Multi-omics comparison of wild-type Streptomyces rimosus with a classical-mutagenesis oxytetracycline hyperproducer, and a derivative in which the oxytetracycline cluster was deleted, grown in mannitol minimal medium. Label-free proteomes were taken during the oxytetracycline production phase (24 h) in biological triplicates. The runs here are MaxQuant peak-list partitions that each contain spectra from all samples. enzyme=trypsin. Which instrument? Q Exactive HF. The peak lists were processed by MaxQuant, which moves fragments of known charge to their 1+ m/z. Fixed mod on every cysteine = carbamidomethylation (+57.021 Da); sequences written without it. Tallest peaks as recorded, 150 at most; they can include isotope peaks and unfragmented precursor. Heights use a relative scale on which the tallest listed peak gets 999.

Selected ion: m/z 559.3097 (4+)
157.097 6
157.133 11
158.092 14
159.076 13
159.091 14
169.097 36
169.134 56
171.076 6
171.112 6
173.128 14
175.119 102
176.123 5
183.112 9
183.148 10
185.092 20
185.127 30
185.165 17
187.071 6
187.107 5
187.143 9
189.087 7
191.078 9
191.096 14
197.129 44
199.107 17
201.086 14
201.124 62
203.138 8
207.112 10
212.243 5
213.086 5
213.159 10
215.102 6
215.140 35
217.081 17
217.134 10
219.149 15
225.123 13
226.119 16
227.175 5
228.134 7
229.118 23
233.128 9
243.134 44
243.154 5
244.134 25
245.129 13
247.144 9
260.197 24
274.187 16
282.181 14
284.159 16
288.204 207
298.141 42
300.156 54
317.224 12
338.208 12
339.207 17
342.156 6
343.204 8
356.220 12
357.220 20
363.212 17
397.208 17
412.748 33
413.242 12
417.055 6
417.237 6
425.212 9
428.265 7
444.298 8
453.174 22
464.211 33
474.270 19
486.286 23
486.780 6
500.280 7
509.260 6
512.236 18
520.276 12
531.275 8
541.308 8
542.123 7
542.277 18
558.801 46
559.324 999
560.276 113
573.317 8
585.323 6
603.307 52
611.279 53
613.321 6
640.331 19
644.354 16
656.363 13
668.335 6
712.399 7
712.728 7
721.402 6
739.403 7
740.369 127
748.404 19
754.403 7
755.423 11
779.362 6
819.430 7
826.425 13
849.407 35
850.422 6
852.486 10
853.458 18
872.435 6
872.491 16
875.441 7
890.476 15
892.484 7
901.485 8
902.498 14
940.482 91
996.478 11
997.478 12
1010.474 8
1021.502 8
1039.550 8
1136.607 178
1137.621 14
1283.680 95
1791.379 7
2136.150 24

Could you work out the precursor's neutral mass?
2233.210 Da, found by subtracting 1.00728 from the m/z and multiplying the difference by 4.

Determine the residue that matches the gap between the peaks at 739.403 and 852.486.
The gap equals 113.083 and corresponds to leucine or isoleucine (L/I), which has a residue mass of 113.084.

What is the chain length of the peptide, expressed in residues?
It contains 20 residues.

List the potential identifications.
{"VPAEVDKIVFPVSIHEADLR": "99%"}

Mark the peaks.
158.092 [y1-NH3] | 159.076 [AD-CO internal] | 169.097 [PA internal] | 169.134 [a2] | 173.128 [SI-CO internal] | 175.119 [y1] | 176.123 [y1 isotope] | 183.112 [SI-H2O internal] | 185.165 [IV-CO internal] | 187.071 [AD internal] | 187.107 [VS internal] | 197.129 [b2] | 201.086 [AE internal] | 201.124 [SI internal] | 213.159 [IV internal] | 215.102 [VD internal] | 217.134 [FP-CO internal] | 219.149 [VF-CO internal] | 229.118 [EV internal] | 245.129 [FP internal] | 247.144 [VF internal] | 284.159 [PVS internal] | 288.204 [y2] | 298.141 [PAE internal] | 300.156 [AEV internal] | 397.208 [b4] | 453.174 [HEAD internal] | 474.270 [y4] | 512.236 [PAEVD internal] | 520.276 [y9++] | 541.308 [b10-NH3++] | 603.307 [y5] | 640.331 [PAEVDK internal] | 656.363 [y17+++] | 712.399 [y19+++] | 712.728 [y19+++ isotope] | 721.402 [b7-H2O] | 739.403 [b7] | 740.369 [y6] | 748.404 [y13++] | 852.486 [b8] | 853.458 [y7] | 940.482 [y8] | 1039.550 [y9] | 1136.607 [y10] | 1283.680 [y11]

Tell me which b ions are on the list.
b2, b4, b7 and b8.

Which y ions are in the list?
y1, y2, y4, y5, y6, y7, y8, y9, y10, y11, y13, y17 and y19.